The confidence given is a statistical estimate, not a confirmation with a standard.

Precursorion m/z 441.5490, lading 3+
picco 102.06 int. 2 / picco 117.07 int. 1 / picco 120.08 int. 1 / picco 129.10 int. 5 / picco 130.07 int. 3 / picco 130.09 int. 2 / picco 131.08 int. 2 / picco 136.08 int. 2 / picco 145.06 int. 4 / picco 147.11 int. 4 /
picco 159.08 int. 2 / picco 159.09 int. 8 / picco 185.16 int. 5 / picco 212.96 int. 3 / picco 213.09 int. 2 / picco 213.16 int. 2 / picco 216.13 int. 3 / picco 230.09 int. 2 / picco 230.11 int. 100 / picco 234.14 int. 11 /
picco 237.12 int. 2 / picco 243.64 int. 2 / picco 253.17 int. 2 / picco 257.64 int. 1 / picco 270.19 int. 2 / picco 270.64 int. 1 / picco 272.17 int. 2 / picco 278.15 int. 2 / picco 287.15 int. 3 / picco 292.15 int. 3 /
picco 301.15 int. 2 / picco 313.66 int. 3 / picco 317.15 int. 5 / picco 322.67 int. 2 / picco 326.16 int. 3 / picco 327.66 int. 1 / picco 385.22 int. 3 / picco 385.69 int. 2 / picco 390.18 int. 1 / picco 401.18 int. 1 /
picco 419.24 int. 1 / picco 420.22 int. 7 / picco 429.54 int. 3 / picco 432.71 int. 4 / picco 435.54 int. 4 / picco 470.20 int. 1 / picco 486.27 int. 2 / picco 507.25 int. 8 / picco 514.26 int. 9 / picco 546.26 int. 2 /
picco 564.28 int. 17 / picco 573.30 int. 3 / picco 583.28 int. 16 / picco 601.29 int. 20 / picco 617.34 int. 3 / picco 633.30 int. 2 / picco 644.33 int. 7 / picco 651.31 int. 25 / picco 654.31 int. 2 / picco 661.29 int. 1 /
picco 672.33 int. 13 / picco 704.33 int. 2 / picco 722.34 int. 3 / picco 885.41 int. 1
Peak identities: 147.11 [y1 +K] | 234.14 [y2 +S] | 420.22 [y3 +W] | 507.25 [y4 +S] | 564.28 [y5 +G] | 651.31 [y6 +S] | 326.16 [y6(2+)] | 722.34 [y7 +A] | 270.19 [b2 +IR] | 385.22 [b3 +D] | 514.26 [b4 +E] | 257.64 [b4(2+)] | 601.29 [b5 +S] | 301.15 [b5(2+)] | 672.33 [b6 +A] | 129.10 [y1-H2O] | 130.09 [y1-NH3] | 216.13 [y2-H2O] | 546.26 [y5-H2O] | 633.30 [y6-H2O] | 317.15 [y6-H2O(2+)] | 704.33 [y7-H2O] | 253.17 [b2-NH3] | 583.28 [b5-H2O] | 292.15 [b5-H2O(2+)] | 654.31 [b6-H2O] | 327.66 [b6-H2O(2+)] | 885.41 [b9-H2O] | 486.27 [a4] | 573.30 [a5] | 644.33 [a6] | 435.54 [parent-H2O(3+)] | 117.07 [SG-CO internal] | 131.08 [SA-CO internal] | 145.06 [SG internal] | 159.08 [SA internal] | 102.06 [immonium E] | 159.09 [immonium W]
Peptide candidates:
* IRDESASGSWSK: 99%
Mass error: -0.8 ppm; Share of listed intensity explained: 58%; Bond coverage: 10 of 11; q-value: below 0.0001

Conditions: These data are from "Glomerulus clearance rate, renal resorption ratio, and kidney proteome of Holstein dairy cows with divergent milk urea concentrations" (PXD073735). Taxonomy: Bos taurus. Conditions of this sample: strain: German Holstein; material: kidney cortex and medulla; medium: total mixed ration, 15% crude protein. The digest was prepared with trypsin. Run on Q Exactive HF.